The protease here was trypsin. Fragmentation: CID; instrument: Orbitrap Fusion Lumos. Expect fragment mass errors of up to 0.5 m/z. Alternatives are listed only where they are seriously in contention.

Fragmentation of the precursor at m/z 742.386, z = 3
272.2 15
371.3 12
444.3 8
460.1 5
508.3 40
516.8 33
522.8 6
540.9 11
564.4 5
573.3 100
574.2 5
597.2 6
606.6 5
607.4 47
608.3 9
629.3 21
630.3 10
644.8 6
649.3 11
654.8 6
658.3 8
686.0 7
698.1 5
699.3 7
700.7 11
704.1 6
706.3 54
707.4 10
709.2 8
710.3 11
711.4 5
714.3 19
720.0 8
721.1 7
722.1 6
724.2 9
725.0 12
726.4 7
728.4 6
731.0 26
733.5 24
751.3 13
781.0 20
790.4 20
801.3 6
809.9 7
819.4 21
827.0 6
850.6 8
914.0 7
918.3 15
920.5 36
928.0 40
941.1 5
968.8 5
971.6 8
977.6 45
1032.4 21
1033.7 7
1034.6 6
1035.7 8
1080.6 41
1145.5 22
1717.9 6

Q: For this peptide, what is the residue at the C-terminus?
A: Arginine (R)

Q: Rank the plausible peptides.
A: (tmt)-DVEGC(cam)QNLC(cam)TLVVHVPR
Confidence in the match: confident, 99%

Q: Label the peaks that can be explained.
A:
272.2 → y2
371.3 → y3
508.3 → y4
607.4 → y5
706.3 → y6
819.4 → y7
920.5 → y8
1080.6 → y9
540.9 → y9²⁺
654.8 → y11²⁺
827.0 → y14²⁺
941.1 → y16²⁺
444.3 → b2
790.4 → b5
918.3 → b6
1032.4 → b7
516.8 → b7²⁺
1145.5 → b8
704.1 → b10²⁺
809.9 → b12²⁺
1717.9 → b13
928.0 → b14²⁺
977.6 → b15²⁺
564.4 → b8-H2O²⁺
751.3 → b11-H2O²⁺
850.6 → b13-H2O²⁺
573.3 → b3 or b8²⁺
608.3 → y5 isotope
707.4 → y6 isotope

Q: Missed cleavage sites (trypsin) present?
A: No site was missed.

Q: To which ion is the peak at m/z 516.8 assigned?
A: For m/z 516.8, the assignment is b7²⁺: the first 7 residues (DVEGCQN), charge 2+.